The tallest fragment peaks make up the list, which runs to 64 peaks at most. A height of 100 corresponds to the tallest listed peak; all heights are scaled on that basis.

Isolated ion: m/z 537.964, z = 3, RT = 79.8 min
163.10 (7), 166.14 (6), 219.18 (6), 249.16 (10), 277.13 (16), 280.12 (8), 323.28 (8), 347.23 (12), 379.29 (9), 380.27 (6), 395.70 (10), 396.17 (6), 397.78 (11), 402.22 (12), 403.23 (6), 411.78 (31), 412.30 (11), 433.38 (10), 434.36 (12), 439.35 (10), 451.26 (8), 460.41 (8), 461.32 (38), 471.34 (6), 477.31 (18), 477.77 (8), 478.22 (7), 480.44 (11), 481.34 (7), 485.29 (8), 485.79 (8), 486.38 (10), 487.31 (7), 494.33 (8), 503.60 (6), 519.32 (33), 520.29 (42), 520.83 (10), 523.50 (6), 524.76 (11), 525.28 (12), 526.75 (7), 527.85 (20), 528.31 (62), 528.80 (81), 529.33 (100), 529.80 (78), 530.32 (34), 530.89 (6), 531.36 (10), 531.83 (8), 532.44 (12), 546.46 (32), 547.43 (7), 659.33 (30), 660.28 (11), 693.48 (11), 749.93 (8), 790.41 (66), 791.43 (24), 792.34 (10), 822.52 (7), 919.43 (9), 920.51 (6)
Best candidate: IK[iTRAQ8plex]FEMEQNLR
P(correct): 0.99
Formula: C64[13C]7H118N19[15N]O20S; Cleavages seen: 7 of 9; Protein: Keratin, type I cytoskeletal 9 (KRT9, P35527); Protein positions: 241-250; Measured neutral mass: 1610.870 Da; Order not fixed by the main ion series: N8-R10
What each peak is:
- b3++, 347.23
- y6++, 395.70
- y3, 402.22
- b4++, 411.78
- y7-H2O++, 451.26
- y7++, 460.41
- b5++, 477.31
- y8-H2O++, 524.76
- b2-H2O, 528.31
- b2-NH3, 529.33
- y4, 530.32
- b2, 546.46
- b2 isotope, 547.43
- y5, 659.33
- y5 isotope, 660.28
- b3, 693.48
- y9++, 749.93
- y6, 790.41
- y6 isotope, 791.43
- b4, 822.52
- y7, 919.43
- y7 isotope, 920.51

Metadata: The sample was sourced from Homo sapiens. The sample: material: brain frontal lobe extract; clinical group: non-dementia postmortem; extract: streptavidin affinity capture eluate with biotinylated somatostatin peptide baits; mixed baits: SST28, SST14, SST14Δ7–10 control. Cleavage enzyme: trypsin. The peptide ions were fragmented by CID; the mass spectrometer was Orbitrap Fusion ETD. Fragment masses are of low resolution, good to about 0.5 m/z.